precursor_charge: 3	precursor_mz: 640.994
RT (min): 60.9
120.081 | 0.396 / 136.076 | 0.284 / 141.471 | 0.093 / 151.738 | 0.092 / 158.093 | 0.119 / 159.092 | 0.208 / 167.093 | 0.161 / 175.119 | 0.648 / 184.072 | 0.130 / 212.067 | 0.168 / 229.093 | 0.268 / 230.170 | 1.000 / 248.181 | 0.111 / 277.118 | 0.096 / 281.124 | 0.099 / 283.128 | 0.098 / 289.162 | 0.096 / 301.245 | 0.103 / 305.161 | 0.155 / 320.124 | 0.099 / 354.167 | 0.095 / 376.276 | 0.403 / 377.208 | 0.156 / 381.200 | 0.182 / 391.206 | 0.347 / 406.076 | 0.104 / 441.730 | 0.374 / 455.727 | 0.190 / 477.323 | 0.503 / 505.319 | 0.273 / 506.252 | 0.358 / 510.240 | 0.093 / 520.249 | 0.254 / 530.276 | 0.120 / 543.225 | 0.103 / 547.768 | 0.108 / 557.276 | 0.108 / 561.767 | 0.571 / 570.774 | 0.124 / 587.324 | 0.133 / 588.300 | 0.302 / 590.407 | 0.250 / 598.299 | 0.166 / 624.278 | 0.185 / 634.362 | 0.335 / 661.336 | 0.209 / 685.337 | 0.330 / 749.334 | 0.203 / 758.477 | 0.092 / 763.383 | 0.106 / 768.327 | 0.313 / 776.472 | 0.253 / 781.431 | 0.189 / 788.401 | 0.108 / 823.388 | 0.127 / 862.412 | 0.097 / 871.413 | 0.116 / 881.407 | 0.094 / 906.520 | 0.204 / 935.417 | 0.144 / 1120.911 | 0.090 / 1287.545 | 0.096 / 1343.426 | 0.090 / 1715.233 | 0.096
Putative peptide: (tmt)-VEEH(cam)EETFEEK(tmt) (0.70)
Neutral mass: 1919.960 Da
Ions assigned: {"imm(F)": 120.081, "whole tag": 230.170, "a1": 301.245, "y1": 376.276, "b4(2+)": 391.206, "b5(2+)": 455.727, "y2": 505.319, "b6(2+)": 520.249, "b7-H2O(2+)": 561.767, "b7(2+)": 570.774, "b3": 587.324, "y3": 634.362, "y4": 781.431}

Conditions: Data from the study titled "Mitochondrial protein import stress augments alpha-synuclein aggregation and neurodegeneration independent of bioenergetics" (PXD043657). The sample analysed here came from Mus musculus. Sample details: material: spinal cord, Triton X-100 insoluble fraction; extract: 0.5% Triton X-100 insoluble fraction. The proteins had been digested by trypsin. Spectra were acquired on Orbitrap Fusion Lumos.